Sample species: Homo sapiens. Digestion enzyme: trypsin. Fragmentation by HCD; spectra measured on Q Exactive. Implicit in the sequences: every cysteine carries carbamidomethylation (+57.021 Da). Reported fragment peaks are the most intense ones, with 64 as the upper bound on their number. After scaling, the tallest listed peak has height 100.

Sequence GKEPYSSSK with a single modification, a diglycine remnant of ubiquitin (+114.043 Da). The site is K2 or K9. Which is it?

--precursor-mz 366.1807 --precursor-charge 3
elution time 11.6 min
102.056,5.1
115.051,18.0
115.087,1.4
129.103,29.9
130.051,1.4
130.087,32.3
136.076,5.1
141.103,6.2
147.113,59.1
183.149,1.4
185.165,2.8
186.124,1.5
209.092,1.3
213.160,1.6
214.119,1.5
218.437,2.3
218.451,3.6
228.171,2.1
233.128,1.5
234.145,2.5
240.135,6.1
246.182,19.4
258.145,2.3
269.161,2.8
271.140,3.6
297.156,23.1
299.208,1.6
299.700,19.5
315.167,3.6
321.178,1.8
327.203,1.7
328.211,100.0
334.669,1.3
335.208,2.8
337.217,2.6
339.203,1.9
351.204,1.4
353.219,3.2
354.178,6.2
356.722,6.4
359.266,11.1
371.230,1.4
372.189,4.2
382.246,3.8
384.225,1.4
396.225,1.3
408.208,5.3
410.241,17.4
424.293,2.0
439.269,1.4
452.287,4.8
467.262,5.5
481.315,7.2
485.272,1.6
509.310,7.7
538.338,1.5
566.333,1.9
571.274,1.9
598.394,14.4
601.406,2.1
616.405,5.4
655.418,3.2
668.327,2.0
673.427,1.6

Site assignment: K2 (GK[GG]EPYSSSK). Localization to K2 is in line with y1 at 147.113, y2 at 234.145 and y4 at 408.208; localization to K9 is not.

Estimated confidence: confident, 99%
Annotated peaks: y1 = 147.113, y1-NH3 = 130.087, y1-H2O = 129.103, y4 = 408.208, immonium Y = 136.076, immonium E = 102.056, y2 = 234.145, y6 = 668.327, y5 = 571.274, y3 = 321.178, y6++ = 334.669